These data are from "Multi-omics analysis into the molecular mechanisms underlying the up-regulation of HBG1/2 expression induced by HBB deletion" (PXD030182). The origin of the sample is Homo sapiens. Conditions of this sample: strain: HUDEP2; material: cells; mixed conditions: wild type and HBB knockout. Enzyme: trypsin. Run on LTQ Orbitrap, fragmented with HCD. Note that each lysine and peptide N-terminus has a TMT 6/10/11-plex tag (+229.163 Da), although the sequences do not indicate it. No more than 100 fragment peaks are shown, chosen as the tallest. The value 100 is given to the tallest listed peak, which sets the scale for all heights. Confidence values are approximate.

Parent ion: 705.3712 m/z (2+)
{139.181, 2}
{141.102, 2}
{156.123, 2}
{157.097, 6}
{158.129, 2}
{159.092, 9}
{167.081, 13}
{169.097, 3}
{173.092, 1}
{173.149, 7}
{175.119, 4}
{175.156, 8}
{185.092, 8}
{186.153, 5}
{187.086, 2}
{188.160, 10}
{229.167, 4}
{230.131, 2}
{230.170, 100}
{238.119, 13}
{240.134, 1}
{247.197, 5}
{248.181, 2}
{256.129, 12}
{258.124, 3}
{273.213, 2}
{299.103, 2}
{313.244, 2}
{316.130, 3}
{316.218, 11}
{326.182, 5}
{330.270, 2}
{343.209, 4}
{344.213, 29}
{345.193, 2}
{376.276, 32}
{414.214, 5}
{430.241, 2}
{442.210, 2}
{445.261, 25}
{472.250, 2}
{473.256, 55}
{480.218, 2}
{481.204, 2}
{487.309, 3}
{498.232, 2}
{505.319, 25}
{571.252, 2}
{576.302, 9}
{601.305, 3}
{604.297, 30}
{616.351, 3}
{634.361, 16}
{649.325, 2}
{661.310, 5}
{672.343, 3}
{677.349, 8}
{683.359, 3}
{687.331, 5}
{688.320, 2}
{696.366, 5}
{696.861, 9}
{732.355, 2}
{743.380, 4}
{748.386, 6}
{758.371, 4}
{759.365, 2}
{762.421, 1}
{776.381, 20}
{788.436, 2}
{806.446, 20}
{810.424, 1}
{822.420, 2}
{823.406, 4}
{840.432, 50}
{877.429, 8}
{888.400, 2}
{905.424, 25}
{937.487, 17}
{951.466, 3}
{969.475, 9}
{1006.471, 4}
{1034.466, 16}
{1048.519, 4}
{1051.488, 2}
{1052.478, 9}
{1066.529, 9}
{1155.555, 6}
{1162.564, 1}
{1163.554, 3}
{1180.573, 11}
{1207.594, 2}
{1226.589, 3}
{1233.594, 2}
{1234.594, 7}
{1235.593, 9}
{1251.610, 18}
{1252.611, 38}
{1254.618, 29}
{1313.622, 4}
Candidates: {"NEMTAEEK": "99%"}
Modifications: only the fixed ones
Formula: C53[13C]8H102N12[15N]2O21S
Monoisotopic mass: 1408.7274 Da
Precursor error: +0.3 ppm
Intensity explained: 55%
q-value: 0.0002
Protein match: FACT complex subunit SPT16 (SUPT16H, Q9Y5B9)
Location: 466-473
Organism: Homo sapiens
Measured neutral mass: 1408.728 Da
Fragment annotation:
y1 376.276
y2 505.319
y3 634.361
y5 806.446
y6 937.487
y7 1066.529
b1 344.213
b2 473.256
b3 604.297
b5 776.381
b6 905.424
b7 1034.466
y2-18 487.309
y3-18 616.351
y5-18 788.436
y7-18 1048.519
b4-18 687.331
b4-17 688.320
b5-18 758.371
b6-17 888.400
a1 316.218
a2 445.261
a3 576.302
a5 748.386
a6 877.429
a7 1006.471
precursor-18^2 696.366
precursor-17^2 696.861
internal TA 173.092
cleaved tag 230.170